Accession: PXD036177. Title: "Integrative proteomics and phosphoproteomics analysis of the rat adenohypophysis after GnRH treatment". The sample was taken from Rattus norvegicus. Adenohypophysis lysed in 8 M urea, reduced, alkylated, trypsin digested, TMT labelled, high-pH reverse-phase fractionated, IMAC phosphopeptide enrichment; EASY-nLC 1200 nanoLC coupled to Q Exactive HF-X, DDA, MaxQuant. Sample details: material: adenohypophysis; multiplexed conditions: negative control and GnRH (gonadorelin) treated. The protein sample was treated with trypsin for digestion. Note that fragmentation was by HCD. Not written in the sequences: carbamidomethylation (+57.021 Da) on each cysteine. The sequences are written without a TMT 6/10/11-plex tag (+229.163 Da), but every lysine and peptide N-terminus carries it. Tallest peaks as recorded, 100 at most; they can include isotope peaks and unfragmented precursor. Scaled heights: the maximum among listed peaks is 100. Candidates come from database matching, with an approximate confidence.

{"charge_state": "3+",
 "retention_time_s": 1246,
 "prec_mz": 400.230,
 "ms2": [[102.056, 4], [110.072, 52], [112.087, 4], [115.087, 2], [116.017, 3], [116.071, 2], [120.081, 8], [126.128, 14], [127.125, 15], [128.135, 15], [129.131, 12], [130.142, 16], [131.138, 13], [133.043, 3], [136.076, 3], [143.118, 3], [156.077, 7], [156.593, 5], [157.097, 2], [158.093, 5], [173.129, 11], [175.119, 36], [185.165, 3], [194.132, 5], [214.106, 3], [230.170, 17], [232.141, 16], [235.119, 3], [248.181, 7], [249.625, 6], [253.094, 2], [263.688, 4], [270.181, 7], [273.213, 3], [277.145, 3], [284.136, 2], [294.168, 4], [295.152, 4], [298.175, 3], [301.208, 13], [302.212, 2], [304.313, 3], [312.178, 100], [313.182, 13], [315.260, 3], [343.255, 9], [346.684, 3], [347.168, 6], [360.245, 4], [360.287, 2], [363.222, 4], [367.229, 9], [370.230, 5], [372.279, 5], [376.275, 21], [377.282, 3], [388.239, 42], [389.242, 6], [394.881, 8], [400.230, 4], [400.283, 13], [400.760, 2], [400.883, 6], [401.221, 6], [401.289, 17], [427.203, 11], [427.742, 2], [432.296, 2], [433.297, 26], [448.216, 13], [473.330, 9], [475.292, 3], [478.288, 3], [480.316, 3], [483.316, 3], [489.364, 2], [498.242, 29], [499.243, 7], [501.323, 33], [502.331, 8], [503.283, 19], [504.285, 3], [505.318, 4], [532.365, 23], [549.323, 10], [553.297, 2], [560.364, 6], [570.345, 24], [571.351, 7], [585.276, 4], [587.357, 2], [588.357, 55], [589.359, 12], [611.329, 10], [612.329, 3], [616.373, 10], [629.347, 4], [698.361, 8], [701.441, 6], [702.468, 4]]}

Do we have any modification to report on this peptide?
No modifications to list.

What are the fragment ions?
175.119 y1 +R | 312.178 y2 +H | 156.593 y2++ | 427.203 y3 +D | 214.106 y3++ | 498.242 y4 +A | 249.625 y4++ | 611.329 y5 +L | 698.361 y6 +S | 301.208 b1 +A | 388.239 b2 +S | 501.323 b3 +L | 588.357 b4 +S | 701.441 b5 +L | 158.093 y1-NH3 | 294.168 y2-H2O | 295.152 y2-NH3 | 370.230 b2-H2O | 483.316 b3-H2O | 570.345 b4-H2O | 273.213 a1 | 360.245 a2 | 473.330 a3 | 560.364 a4 | 400.230 parent+++ | 253.094 internal DH | 110.072 immonium H | 112.087 immonium R-NH3 | 230.170 tag ion | 126.128 reporter ion | 127.125 reporter ion | 128.135 reporter ion | 129.131 reporter ion | 130.142 reporter ion | 131.138 reporter ion | 302.212 b1 isotope | 313.182 y2 isotope | 389.242 b2 isotope | 499.243 y4 isotope | 502.331 b3 isotope | 571.351 b4-H2O isotope | 589.359 b4 isotope | 612.329 y5 isotope

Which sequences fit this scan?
{"ASLSLADHR": 0.99}

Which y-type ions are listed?
y1, y2, y3, y4, y5 and y6.